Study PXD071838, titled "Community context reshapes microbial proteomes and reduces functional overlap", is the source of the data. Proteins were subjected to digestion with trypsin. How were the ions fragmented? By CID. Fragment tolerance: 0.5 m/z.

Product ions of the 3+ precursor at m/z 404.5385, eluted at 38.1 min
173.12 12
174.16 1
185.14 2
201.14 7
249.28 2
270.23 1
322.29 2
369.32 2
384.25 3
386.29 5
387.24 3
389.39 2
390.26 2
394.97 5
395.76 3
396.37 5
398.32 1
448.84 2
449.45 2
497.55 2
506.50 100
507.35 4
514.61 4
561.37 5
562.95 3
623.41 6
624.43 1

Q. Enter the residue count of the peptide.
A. The peptide is 11 residues long.

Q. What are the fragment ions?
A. y3+ +GHR 369.32, y7++ 384.25, y8++ +E 448.84, y9++ +D 506.50, y10++ +L 562.95, b2+ +SL 201.14, a2+ 173.12

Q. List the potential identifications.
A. SLDEIDAVGHR
Reliability: 99%